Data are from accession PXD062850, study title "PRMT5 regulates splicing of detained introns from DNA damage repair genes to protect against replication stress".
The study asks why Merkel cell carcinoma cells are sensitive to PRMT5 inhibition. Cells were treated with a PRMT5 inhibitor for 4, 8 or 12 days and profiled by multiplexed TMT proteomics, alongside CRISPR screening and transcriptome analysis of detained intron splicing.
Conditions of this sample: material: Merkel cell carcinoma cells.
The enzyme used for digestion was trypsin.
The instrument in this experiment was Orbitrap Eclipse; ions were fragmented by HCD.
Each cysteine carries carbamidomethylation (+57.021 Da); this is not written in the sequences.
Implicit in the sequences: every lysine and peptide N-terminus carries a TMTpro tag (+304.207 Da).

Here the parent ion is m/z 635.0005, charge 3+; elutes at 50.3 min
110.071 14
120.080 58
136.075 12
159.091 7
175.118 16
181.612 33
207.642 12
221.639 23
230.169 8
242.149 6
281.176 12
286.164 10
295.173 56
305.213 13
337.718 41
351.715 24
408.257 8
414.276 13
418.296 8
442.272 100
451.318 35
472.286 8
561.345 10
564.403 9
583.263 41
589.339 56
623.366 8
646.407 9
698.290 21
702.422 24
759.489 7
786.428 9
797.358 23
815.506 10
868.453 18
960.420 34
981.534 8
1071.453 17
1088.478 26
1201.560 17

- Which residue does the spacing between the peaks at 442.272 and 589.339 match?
  Delta = 147.067; match: phenylalanine (F) (residue mass 147.068).

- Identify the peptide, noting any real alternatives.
  HFIIQYVDNMYR (high)

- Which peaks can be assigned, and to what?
  175.12: y_1 +R, 583.26: y_4 +NMY, 698.29: y_5 +D, 797.36: y_6 +V, 960.42: y_7 +Y, 1088.48: y_8 +Q, 1201.56: y_9 +I, 442.27: b_1 +H, 221.64: b_1^2+, 589.34: b_2 +F, 295.17: b_2^2+, 702.42: b_3 +I, 351.72: b_3^2+, 815.51: b_4 +I, 408.26: b_4^2+, 472.29: b_5^2+ +Q, 1071.45: y_8-NH3, 414.28: a_1, 561.35: a_2, 242.15: internal-IQ, 110.07: imm(H), 120.08: imm(F), 136.08: imm(Y), 305.21: tag ion

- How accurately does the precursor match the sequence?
  With a calculated m/z of 635.0000, the error comes to +0.7 ppm.

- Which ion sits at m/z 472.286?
  The peak at m/z 472.286 comes from b_5^2+, that is, the first 5 residues (HFIIQ), charge 2+.

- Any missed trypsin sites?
  None were missed.

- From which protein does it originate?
  Tyrosine-protein kinase Fer (FER, P16591), residues 504 to 515.